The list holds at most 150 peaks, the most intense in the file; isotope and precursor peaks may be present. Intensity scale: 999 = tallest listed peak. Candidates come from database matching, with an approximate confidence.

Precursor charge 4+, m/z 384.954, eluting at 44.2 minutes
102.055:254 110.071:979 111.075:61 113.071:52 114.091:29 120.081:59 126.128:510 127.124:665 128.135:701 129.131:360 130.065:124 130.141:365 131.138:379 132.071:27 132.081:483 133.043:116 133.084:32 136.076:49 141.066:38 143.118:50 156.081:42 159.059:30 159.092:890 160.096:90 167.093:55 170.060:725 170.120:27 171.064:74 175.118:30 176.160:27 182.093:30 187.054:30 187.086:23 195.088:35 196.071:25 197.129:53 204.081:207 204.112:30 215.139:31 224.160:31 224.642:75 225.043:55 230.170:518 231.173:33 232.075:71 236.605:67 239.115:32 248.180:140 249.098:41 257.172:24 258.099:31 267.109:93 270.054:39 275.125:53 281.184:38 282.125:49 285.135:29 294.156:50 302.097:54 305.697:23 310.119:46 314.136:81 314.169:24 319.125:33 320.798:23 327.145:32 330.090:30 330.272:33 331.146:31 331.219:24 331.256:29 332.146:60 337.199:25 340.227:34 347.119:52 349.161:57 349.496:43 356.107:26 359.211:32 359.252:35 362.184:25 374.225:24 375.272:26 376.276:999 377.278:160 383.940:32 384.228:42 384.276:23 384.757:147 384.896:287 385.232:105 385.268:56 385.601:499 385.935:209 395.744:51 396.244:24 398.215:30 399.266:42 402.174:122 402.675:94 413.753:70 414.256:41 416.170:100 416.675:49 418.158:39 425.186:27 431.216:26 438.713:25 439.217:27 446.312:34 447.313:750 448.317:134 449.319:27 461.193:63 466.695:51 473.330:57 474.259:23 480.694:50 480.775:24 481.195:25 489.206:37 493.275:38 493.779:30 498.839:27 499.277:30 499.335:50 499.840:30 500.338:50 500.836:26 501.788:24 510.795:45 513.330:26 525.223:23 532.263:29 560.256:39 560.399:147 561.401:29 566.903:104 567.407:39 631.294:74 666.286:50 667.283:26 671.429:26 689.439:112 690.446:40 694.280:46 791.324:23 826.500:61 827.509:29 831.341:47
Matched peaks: Imm-E 102.055, Imm-H 110.071, Imm-H iso1 111.075, reporter ion 126.128, reporter ion 127.124, reporter ion 128.135, reporter ion 129.131, reporter ion 130.141, reporter ion 131.138, Imm-C(cam) 133.043, Imm-W 159.092, Imm-W iso1 160.096, int. GH-CO 167.093, int. GH 195.088, int. C(+57.02)A-CO 204.081, y2++ 224.160, intact tag 230.170, intact tag iso1 231.173, int. C(+57.02)A 232.075, int. HE-CO 239.115, int. HE-H2O 249.098, int. HE 267.109, int. HH 275.125, int. VGH 294.156, int. EIA 314.169, a2 319.125, int. GHH 332.146, b2 347.119, y1-NH3 359.252, y1 376.276, y1 iso1 377.278, y5++ 413.753, y5++ iso1 414.256, b3 418.158, int. VGHH 431.216, y2 447.313, y2 iso1 448.317, y2 iso2 449.319, int. GHHE 461.193, b8++ 489.206, y7-H2O++ 501.788, y7++ 510.795, y3 560.399, y3 iso1 561.401, y4-H2O 671.429, y4 689.439, y4 iso1 690.446, y5 826.500, y5 iso1 827.509
Candidate peptides:
- WC(+57.02)AVGHHEIAK(+229.16) 0.99
Mods: carbamidomethylation on C2 and a TMT 6/10/11-plex tag on K11
Matched intensity: 60%
Order taken from the database: W1-C2, G5-H6

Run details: The sample material stems from Canis lupus. Recorded for this sample: material: serum. The sample was digested using trypsin. Run on Q Exactive.